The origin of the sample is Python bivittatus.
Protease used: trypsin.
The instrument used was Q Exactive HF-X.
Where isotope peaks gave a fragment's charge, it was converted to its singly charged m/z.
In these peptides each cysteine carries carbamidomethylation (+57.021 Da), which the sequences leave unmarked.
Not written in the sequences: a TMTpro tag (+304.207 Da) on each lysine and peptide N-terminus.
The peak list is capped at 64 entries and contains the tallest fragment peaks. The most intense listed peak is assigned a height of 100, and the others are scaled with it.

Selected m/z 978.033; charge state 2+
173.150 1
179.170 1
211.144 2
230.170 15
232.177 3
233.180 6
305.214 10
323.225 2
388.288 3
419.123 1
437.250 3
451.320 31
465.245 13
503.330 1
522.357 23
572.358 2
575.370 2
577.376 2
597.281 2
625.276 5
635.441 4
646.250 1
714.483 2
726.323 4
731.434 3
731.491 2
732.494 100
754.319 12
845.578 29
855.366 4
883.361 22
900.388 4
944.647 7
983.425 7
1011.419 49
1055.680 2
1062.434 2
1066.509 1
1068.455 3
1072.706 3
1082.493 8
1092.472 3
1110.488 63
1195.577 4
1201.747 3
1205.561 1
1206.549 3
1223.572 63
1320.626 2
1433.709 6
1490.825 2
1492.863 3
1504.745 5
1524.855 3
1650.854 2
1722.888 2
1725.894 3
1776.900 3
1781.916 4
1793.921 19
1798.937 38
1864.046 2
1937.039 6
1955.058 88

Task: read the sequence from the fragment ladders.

A precursor at m/z 978.033 with charge 2+ means a neutral mass of 1954.051 Da.

In the y series, reading runs from the C-terminus and begins at water plus a proton (19.018):
y1 451.320: +432.302 = K(+304.21)
y2 522.357: +71.037 = A
y3 635.441: +113.084 = L/I
y4 732.494: +97.053 = P
y5 845.578: +113.084 = L/I
y6 944.647: +99.069 = V
y7 1072.706: +128.059 = Q
y8 1201.747: +129.041 = E
y10 1490.825: +289.078 = a gap consistent with C(+57.02) + E
Final y -> MH+: 464.23 = C(+57.02) with the terminal +304.21

b series | from N-terminus | start H+ (1.007):
b1 465.245: +464.238 = C(+57.02) with the terminal +304.21
b2 625.276: +160.031 = C(+57.02)
b3 754.319: +129.043 = E
b4 883.361: +129.042 = E
b5 1011.419: +128.058 = Q
b6 1110.488: +99.069 = V
b7 1223.572: +113.084 = L/I
b8 1320.626: +97.054 = P
b9 1433.709: +113.083 = L/I
b10 1504.745: +71.036 = A
From the last b ion to the whole peptide (MH+ - H2O): 432.30 = K(+304.21)

The peptide comes out as CCEEQVLPLAK, calculated mass 1954.051 Da. The masses do not tell L from I, so that choice is not read from the ladders.

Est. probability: 99%
Marked peaks:
y4: 732.494
precursor: 1955.058
b7: 1223.572
b6: 1110.488
b5: 1011.419
y1: 451.320
y5: 845.578
y2: 522.357
b4: 883.361
b1: 465.245
b3: 754.319
tag ion: 305.214
a6: 1082.493
a5: 983.425
y6: 944.647
b9: 1433.709
b10: 1504.745
b2: 625.276
a7: 1195.577
a4: 855.366
y3: 635.441
a3: 726.323
y7: 1072.706
a1: 437.250
b6-18: 1092.472
y8: 1201.747
b7-17: 1206.549
y7-17: 1055.680
a2: 597.281
y10: 1490.825
b8: 1320.626
int(LP): 211.144
y4-18: 714.483
int(CEE): 419.123
b7-18: 1205.561